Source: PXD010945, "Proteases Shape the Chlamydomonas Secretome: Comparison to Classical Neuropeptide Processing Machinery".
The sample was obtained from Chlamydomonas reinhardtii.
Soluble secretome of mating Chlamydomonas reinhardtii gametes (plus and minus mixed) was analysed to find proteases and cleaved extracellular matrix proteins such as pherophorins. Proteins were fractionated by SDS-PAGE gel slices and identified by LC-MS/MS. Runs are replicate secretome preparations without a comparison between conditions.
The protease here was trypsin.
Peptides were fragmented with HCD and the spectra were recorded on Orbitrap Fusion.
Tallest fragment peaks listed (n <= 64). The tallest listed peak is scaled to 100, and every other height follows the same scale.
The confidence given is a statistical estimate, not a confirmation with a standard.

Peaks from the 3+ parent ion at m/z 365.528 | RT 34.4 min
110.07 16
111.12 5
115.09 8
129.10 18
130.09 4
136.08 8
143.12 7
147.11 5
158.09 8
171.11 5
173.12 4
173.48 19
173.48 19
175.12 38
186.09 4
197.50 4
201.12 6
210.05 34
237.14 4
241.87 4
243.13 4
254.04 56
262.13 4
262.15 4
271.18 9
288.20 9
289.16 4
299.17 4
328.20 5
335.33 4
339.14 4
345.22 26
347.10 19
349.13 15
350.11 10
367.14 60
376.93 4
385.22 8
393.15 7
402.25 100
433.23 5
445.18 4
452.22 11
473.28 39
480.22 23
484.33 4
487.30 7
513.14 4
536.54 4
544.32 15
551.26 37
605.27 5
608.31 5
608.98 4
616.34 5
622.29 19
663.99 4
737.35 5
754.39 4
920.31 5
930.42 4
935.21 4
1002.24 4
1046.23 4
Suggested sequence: DNHIAAAGGIR
Posterior probability: 99%
Calculated mass: 1093.5629 Da | Intensity explained: 60% | Cleavages seen: 8 of 10
Peak annotations: 175.12 = y(1)+; 288.20 = y(2)+; 345.22 = y(3)+; 173.12 = y(3)++; 402.25 = y(4)+; 473.28 = y(5)+; 237.14 = y(5)++; 544.32 = y(6)+; 367.14 = b(3)+; 480.22 = b(4)+; 551.26 = b(5)+; 622.29 = b(6)+; 158.09 = y(1)-NH3+; 271.18 = y(2)-NH3+; 328.20 = y(3)-NH3+; 385.22 = y(4)-NH3+; 349.13 = b(3)-H2O+; 350.11 = b(3)-NH3+; 605.27 = b(6)-NH3+; 339.14 = a(3)+; 452.22 = a(4)+; 143.12 = internal-GI-CO; 171.11 = internal-GI; 186.09 = internal-AGG; 299.17 = internal-AGGI; 110.07 = Imm-H